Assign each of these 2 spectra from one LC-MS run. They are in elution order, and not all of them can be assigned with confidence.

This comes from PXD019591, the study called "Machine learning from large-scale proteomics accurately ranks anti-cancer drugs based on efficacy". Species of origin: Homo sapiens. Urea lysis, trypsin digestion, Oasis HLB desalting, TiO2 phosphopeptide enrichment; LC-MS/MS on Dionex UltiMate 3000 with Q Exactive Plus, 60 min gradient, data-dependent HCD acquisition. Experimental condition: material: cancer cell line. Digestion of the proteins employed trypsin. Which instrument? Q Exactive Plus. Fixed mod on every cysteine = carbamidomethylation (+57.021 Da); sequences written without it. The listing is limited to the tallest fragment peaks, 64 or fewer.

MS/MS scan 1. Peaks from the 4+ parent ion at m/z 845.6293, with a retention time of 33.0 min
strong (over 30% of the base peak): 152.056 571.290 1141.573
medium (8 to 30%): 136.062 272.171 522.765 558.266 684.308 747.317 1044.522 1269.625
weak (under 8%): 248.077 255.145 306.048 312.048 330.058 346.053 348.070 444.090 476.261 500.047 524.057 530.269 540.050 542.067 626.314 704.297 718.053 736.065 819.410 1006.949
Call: unknown

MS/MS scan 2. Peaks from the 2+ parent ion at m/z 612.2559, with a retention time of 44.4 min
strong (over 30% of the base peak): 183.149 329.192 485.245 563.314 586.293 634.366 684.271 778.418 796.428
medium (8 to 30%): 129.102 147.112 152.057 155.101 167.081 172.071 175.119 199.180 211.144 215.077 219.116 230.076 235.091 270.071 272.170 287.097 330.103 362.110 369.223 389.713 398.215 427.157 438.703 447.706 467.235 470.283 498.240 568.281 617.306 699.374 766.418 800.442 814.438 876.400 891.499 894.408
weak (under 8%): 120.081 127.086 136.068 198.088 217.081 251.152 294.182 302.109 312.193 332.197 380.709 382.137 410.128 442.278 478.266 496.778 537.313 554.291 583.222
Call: unknown